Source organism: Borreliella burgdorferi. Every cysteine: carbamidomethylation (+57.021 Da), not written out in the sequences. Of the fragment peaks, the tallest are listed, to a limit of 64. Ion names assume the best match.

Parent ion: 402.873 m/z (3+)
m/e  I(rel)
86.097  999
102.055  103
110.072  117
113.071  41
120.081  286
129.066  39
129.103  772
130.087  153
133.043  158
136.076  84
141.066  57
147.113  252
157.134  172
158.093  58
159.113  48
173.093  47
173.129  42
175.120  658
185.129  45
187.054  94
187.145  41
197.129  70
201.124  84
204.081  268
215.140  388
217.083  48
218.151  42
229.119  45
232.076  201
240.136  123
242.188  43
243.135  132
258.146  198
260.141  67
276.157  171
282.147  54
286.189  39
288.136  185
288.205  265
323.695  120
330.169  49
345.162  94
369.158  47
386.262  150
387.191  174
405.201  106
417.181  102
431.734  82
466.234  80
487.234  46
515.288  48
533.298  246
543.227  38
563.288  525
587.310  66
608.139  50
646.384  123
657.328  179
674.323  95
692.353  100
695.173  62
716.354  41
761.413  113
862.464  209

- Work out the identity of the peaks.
  y(1) = 147.113, y(2) = 276.157, y(3) = 405.201, y(4) = 533.298, y(5) = 646.384, y(5)^2+ = 323.695, y(6) = 761.413, y(7) = 862.464, y(7)^2+ = 431.734, b(2) = 232.076, b(3) = 345.162, b(6) = 674.323, b(8)^2+ = 466.234, y(1)-18 = 129.103, y(1)-17 = 130.087, y(2)-18 = 258.146, y(3)-18 = 387.191, y(4)-18 = 515.288, b(5)-18 = 543.227, a(1) = 133.043, a(2) = 204.081, internal-AI-28 = 157.134, internal-AI = 185.129, internal-IT-28 = 187.145, internal-IT-18 = 197.129, internal-DI-28 = 201.124, internal-IT = 215.140, internal-TD = 217.083, internal-DI = 229.119, internal-IK = 242.188, internal-ITD = 330.169, imm(L/I) = 86.097, imm(E) = 102.055

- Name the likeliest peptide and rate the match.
  CAITDIKEEK (0.99)

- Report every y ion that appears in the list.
  y1, y2, y3, y4, y5, y6 and y7.

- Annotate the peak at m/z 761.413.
  The ion observed at m/z 761.413 is y(6). It represents the last 6 residues (DIKEEK), charge 1+.